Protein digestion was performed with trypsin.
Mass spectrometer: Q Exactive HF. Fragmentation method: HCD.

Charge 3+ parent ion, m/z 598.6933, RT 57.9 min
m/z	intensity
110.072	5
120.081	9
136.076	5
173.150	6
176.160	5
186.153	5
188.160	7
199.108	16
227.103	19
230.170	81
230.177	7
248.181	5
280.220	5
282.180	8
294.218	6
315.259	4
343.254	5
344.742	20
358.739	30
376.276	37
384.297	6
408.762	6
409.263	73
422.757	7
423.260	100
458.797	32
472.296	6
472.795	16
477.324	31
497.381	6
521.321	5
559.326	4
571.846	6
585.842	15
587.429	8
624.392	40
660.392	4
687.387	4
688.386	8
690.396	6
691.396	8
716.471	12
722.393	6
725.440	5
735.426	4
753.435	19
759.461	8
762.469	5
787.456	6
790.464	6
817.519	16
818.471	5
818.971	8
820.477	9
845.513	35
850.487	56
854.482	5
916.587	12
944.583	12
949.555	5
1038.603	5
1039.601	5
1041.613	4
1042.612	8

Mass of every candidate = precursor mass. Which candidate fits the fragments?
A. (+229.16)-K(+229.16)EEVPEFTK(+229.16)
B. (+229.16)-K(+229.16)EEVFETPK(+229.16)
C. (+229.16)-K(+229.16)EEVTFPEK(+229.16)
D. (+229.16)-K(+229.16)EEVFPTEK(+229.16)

(+229.16)-K(+229.16)EEVPEFTK(+229.16), choice A. Totals of matched b and y ions: 16 for A, 11 for B, 11 for C and 11 for D.

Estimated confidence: confident
Fragment assignments: 376.28: y1, 477.32: y2, 624.39: y3, 753.44: y4, 850.49: y5, 949.56: y6, 587.43: b1, 294.22: b1²⁺, 716.47: b2, 358.74: b2²⁺, 845.51: b3, 423.26: b3²⁺, 944.58: b4, 472.80: b4²⁺, 521.32: b5²⁺, 585.84: b6²⁺, 735.43: y4-H2O, 817.52: a3, 916.59: a4, 199.11: internal-PE-CO, 227.10: internal-PE, 120.08: imm F, 230.17: intact tag